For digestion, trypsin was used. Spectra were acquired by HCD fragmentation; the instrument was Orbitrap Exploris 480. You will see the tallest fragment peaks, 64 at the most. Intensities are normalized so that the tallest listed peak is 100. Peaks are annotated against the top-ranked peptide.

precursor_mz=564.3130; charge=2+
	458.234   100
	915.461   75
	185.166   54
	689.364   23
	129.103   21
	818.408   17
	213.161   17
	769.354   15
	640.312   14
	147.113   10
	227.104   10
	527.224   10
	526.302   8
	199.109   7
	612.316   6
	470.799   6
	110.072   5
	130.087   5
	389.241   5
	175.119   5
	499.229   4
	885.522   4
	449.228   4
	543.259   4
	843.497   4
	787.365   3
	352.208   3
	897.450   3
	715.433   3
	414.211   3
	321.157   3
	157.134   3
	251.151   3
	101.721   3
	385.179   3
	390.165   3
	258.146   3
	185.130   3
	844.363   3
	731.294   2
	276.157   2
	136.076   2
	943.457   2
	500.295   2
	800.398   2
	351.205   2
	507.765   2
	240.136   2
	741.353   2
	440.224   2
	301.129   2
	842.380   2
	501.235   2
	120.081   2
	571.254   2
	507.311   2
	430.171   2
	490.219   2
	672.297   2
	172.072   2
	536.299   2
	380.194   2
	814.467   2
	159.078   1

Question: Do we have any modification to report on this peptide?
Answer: No, nothing to report.

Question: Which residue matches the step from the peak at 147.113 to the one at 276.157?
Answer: The residue mass of glutamate (E) is 129.043, which matches the gap of 129.044.

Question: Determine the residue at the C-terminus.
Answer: Lysine (K)

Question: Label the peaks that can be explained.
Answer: 110.07 [Imm-H]; 129.10 [y(1)-H2O]; 130.09 [y(1)-NH3]; 136.08 [Imm-Y]; 147.11 [y(1)]; 185.17 [a(2)]; 199.11 [PE-CO internal]; 213.16 [b(2)]; 227.10 [PE internal]; 251.15 [HL internal]; 258.15 [y(2)-H2O]; 276.16 [y(2)]; 301.13 [YH internal]; 380.19 [HLE internal]; 389.24 [y(3)]; 390.17 [PEY internal]; 430.17 [EYH internal]; 449.23 [y(7)-H2O^2]; 458.23 [y(7)^2]; 507.77 [y(8)^2]; 526.30 [y(4)]; 527.22 [PEYH internal]; 543.26 [EYHL internal]; 640.31 [PEYHL internal]; 689.36 [y(5)]; 769.35 [PEYHLE internal]; 800.40 [y(6)-H2O]; 818.41 [y(6)]; 897.45 [y(7)-H2O]; 915.46 [y(7)]

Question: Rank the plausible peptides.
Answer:
1. IVPEYHLEK: 0.99

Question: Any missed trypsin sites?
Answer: Missed sites: 0.

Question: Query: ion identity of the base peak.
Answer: Ion y(7)^2 is the peak at m/z 458.234: the last 7 residues (PEYHLEK), charge 2+.